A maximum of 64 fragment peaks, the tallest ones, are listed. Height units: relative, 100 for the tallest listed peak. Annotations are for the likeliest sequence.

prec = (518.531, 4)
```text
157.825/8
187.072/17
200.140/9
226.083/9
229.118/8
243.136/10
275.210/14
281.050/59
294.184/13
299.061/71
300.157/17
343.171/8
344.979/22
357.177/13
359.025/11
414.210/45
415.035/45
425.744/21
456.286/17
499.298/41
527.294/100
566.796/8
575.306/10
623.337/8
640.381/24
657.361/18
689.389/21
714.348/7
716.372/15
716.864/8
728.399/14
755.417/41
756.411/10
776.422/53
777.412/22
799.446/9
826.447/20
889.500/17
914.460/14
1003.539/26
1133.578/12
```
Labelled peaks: y2+ 275.210, y6+ 689.389, y7+ 776.422, y8+ 889.500, y9+ 1003.539, y10++ 566.796, y11++ 623.337, y13++ 716.372, b3+ 343.171, b4+ 414.210, b5+ 527.294, b6+ 640.381, b7+ 755.417, b8+ 826.447, a5+ 499.298, int DA 187.072, int LD 229.118, int LE 243.136, int DAI 300.157, int LEN 357.177
Candidate: ARDAILDALENLSGDELKK, 0.99
Modifications: none | Elemental formula: C88H151N25O32 | Cleavages seen: 12 of 18 | Source protein: Apoptosis-associated speck-like protein containing a CARD (Pycard, Q9EPB4) | Location: 4-22 | Taxon: Mus musculus | Precursor neutral mass: 2070.095 Da | Order not shown by the fragments: A1-D3, G14-L17
Probable co-eluting peptide: KVDIIADAAYSIFK, 3+, precursor 518.62. Ions: y2+ 294.184, b4+ 456.286, y5+ 657.361, y6+ 728.399, y8+ 914.460

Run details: The sample was prepared from Mus musculus. The protease used was trypsin. Instrument: Orbitrap Exploris 480; fragmentation: HCD.